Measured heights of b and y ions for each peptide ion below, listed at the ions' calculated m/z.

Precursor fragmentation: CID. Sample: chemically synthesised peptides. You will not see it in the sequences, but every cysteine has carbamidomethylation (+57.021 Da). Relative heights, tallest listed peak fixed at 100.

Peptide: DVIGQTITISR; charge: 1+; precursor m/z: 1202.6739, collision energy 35
375.235 1 y3+
385.208 1 b4+
476.283 1 y4+
513.267 1 b5+
589.367 3 y5+
614.314 2 b6+
690.414 2 y6+
727.398 1 b7+
818.473 2 y7+
828.446 2 b8+
875.495 2 y8+
941.530 1 b9+
988.579 3 y9+
1028.562 1 b10+
1087.647 100 y10+

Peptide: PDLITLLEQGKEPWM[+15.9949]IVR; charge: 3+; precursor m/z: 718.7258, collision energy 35
213.087 10 b2+
267.657 1 y4++
274.187 2 y2+
326.171 29 b3+
360.697 1 y5++
387.271 3 y3+
409.223 13 y6++
439.255 15 b4+
473.744 1 y7++
534.307 5 y4+
537.792 3 y8++
540.303 7 b5+
630.332 10 y10++
653.387 13 b6+
669.369 14 b12++
694.853 19 y11++
720.386 1 y5+
751.395 29 y12++
766.471 9 b7+
810.935 1 b14++
817.439 38 y6+
858.461 100 y14++
895.513 6 b8+
940.995 4 b16++
946.482 16 y7+
990.529 3 b17++
1023.572 4 b9+
1074.576 1 y8+
1080.594 3 b10+
1131.598 3 y9+
1208.688 3 b11+
1259.656 1 y10+
1337.731 6 b12+
1388.699 1 y11+
1434.784 1 b13+
1501.783 1 y12+
1715.915 1 y14+
1767.899 1 b15+

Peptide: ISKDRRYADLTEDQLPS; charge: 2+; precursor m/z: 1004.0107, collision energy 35
316.187 1 y3+
329.218 1 b3+
444.245 2 y4+
495.778 1 b8++
553.291 4 b9++
559.272 1 y5+
600.346 1 b5+
609.833 1 b10++
660.357 1 b11++
688.315 1 y6+
704.341 1 y12++
724.878 8 b12++
756.448 1 b6+
782.392 100 y13++
789.362 1 y7+
839.905 1 y14++
846.421 6 b14++
902.963 10 b15++
919.511 1 b7+
947.469 1 y16++
951.489 4 b16++
990.548 1 b8+
1017.474 1 y9+
1088.511 5 y10+
1105.575 10 b9+
1218.659 1 b10+
1251.574 1 y11+
1319.707 1 b11+
1407.675 1 y12+
1448.749 1 b12+
1563.776 2 y13+
1678.803 1 y14+
1691.835 1 b14+
1804.919 1 b15+

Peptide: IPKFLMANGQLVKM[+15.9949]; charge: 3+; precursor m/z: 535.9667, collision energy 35
166.053 17 y1+
197.112 1 y3++
211.144 5 b2+
253.654 5 y4++
294.148 64 y2+
300.199 5 b5++
317.683 15 y5++
339.239 7 b3+
346.194 10 y6++
365.720 6 b6++
393.217 81 y3+
401.238 24 b7++
403.215 43 y7++
438.734 14 y8++
458.260 15 b8++
486.307 57 b4+
486.770 57 b9++
504.254 41 y9++
506.301 89 y4+
550.800 21 b10++
560.796 5 y10++
599.392 33 b5+
607.342 32 b11++
634.331 38 y11++
634.359 38 y5+
656.876 44 b12++
691.381 37 y6+
698.378 38 y12++
720.923 93 b13++
730.432 30 b6+
746.904 100 y13++
801.469 22 b7+
805.424 19 y7+
876.461 7 y8+
915.512 9 b8+
972.534 9 b9+
1007.501 1 y9+
1100.592 3 b10+
1213.676 1 b11+
1312.745 3 b12+

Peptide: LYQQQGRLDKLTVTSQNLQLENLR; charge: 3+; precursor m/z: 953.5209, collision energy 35
277.155 1 b2+
288.203 2 y2+
402.246 17 y3+
405.213 6 b3+
443.261 2 y7++
494.272 1 b8++
500.283 1 y8++
531.289 26 y4+
533.272 4 b4+
551.786 2 b9++
564.312 1 y9++
615.833 4 b10++
644.373 49 y5+
658.352 10 y11++
661.330 7 b5+
672.375 25 b11++
707.886 3 y12++
718.352 3 b6+
722.899 14 b12++
758.410 17 y13++
772.431 100 y6+
772.433 100 b13++
814.952 6 y14++
822.957 12 b14++
866.473 9 b15++
874.453 18 b7+
878.999 28 y15++
885.515 42 y7+
930.502 16 b16++
936.513 5 y16++
987.524 65 b17++
987.537 65 b8+
993.055 2 y17++
999.558 68 y8+
1044.066 37 b18++
1099.616 18 y19++
1102.564 65 b9+
1108.095 45 b19++
1127.617 41 y9+
1163.646 7 y20++
1164.637 35 b20++
1214.649 81 y10+
1227.675 11 y21++
1229.158 49 b21++
1230.659 36 b10+
1286.180 19 b22++
1291.704 7 y22++
1315.696 98 y11+
1342.722 25 b23++
1343.743 26 b11+
1373.236 1 y23++
1414.765 23 y12+
1444.791 3 b12+
1515.812 24 y13+
1543.859 5 b13+
1628.897 5 y14+
1644.907 1 b14+
1731.939 1 b15+
1756.992 1 y15+
1859.997 1 b16+
1974.040 1 b17+

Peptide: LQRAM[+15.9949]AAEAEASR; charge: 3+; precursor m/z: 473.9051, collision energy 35
175.119 4 y1+
199.629 1 b3++
231.619 1 y4++
235.148 1 b4++
242.150 6 b2+
262.151 17 y2+
267.138 8 y5++
308.665 14 b5++
331.659 4 y6++
333.188 49 y3+
344.184 20 b6++
367.177 4 y7++
379.703 55 b7++
398.251 7 b3+
402.696 3 y8++
444.224 69 b8++
462.231 80 y4+
469.288 1 b4+
479.742 7 b9++
511.732 5 y10++
533.268 100 y5+
544.264 20 b10++
579.782 11 b11++
589.783 32 y11++
616.324 10 b5+
623.298 3 b12++
653.812 17 y12++
662.310 100 y6+
687.361 14 b6+
733.348 11 y7+
758.398 17 b7+
804.385 8 y8+
887.440 10 b8+
951.420 1 y9+
958.477 2 b9+
1087.520 1 b10+

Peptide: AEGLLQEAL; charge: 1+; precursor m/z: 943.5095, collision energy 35
332.182 1 y3+
371.193 4 b4+
460.240 9 y4+
484.277 10 b5+
573.324 8 y5+
612.335 26 b6+
686.408 2 y6+
741.378 48 b7+
743.430 13 y7+
812.415 100 b8+
872.472 1 y8+

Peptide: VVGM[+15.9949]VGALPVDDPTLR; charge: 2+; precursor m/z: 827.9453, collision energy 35
256.166 1 b3+
288.203 1 y2+
389.251 1 y3+
403.201 3 b4+
486.303 11 y4+
502.269 4 b5+
513.285 1 y9++
559.291 1 b6+
577.314 1 y11++
601.330 6 y5+
626.848 2 y12++
630.328 7 b7+
700.366 1 y13++
716.357 5 y6+
728.877 6 y14++
743.412 37 b8+
778.411 1 y15++
815.426 1 y7+
840.465 1 b9+
912.479 100 y8+
939.533 3 b10+
1025.563 20 y9+
1054.560 3 b11+
1096.600 6 y10+
1153.621 24 y11+
1169.587 5 b12+
1252.690 6 y12+
1266.640 1 b13+
1367.688 1 b14+
1399.725 1 y13+
1456.746 1 y14+
1480.772 1 b15+
1555.815 1 y15+

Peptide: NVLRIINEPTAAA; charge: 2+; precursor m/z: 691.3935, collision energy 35
214.119 1 b2+
232.129 1 y3+
327.203 1 b3+
333.177 1 y4+
355.240 1 b6++
412.261 1 b7++
430.230 23 y5+
476.782 1 b8++
483.304 4 b4+
525.309 3 b9++
528.296 1 y10++
559.272 7 y6+
575.833 5 b10++
596.388 5 b5+
611.351 36 b11++
634.372 4 y12++
646.870 100 b12++
673.315 16 y7+
709.472 17 b6+
786.399 3 y8+
823.515 14 b7+
899.483 4 y9+
952.557 40 b8+
1049.610 1 b9+
1055.584 1 y10+
1150.658 3 b10+
1168.668 3 y11+
1221.695 2 b11+
1267.737 1 y12+
1292.732 1 b12+

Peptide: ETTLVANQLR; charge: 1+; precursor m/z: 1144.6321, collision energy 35
332.145 1 b3+
416.262 3 y3+
445.229 3 b4+
530.305 3 y4+
544.298 4 b5+
601.342 6 y5+
615.335 2 b6+
700.410 5 y6+
729.378 3 b7+
813.494 11 y7+
857.436 5 b8+
914.542 7 y8+
970.520 4 b9+
1015.589 100 y9+

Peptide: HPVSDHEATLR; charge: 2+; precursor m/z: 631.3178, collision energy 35
235.119 17 b2+
288.203 1 y2+
334.187 1 b3+
363.698 1 y6++
389.251 1 y3+
401.678 1 b7++
421.212 1 y7++
421.219 1 b4+
437.196 1 b8++
460.288 7 y4+
464.728 4 y8++
487.720 1 b9++
514.262 4 y9++
536.246 6 b5+
562.788 100 y10++
589.330 2 y5+
673.305 1 b6+
726.389 23 y6+
802.348 2 b7+
841.416 3 y7+
873.385 1 b8+
928.448 26 y8+
974.433 1 b9+
1027.517 34 y9+
1087.517 1 b10+
1124.569 8 y10+

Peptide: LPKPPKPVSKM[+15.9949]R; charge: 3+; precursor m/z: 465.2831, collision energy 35
175.119 6 y1+
211.144 11 b2+
267.176 8 b5++
269.144 1 y4++
318.679 1 y5++
322.154 1 y2+
331.223 5 b6++
339.239 6 b3+
367.205 33 y6++
431.252 3 y7++
436.292 4 b4+
450.249 2 y3+
479.779 5 y8++
528.305 100 y9++
533.345 1 b5+
537.281 6 y4+
592.353 31 y10++
610.365 8 b11++
636.350 2 y5+
640.879 28 y11++
661.440 8 b6+
733.403 6 y6+
861.497 2 y7+